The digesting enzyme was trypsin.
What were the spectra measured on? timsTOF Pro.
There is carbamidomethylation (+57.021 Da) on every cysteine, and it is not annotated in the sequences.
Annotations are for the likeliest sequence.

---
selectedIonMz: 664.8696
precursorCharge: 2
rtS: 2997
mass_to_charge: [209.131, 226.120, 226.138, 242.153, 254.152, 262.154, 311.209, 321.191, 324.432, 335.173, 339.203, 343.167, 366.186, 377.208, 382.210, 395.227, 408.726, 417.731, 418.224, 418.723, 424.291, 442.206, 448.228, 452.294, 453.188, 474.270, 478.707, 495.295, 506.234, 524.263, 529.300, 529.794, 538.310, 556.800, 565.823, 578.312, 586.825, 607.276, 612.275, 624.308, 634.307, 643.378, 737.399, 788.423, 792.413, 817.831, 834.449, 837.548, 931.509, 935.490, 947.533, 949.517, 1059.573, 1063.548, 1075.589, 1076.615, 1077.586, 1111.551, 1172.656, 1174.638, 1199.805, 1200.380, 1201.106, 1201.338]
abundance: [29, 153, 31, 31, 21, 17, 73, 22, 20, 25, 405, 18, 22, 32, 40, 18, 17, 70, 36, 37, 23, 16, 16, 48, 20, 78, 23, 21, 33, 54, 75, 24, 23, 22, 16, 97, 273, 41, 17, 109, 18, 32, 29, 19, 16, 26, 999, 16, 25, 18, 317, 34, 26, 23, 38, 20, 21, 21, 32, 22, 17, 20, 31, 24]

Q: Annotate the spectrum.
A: 262.154 = y2 +SR, 624.308 = y5 +TNF, 737.399 = y6 +I, 834.449 = y7 +P, 417.731 = y7++, 947.533 = y8 +L, 474.270 = y8++, 1075.589 = y9 +Q, 1172.656 = y10 +P, 586.825 = y10++, 254.152 = b2 +[+43.0058]-LP, 382.210 = b3 +Q, 495.295 = b4 +L, 506.234 = y4-NH3, 607.276 = y5-NH3, 408.726 = y7-H2O++, 529.300 = y9-H2O++, 529.794 = y9-NH3++, 578.312 = y10-NH3++, 226.120 = int PQ, 242.153 = int QL, 339.203 = int PQL

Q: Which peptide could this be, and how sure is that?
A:
#1 [+43.0058]-LPQLPITNFSR (0.90)

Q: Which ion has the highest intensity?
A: At m/z 834.449: y7, corresponding to the last 7 residues (PITNFSR), charge 1+.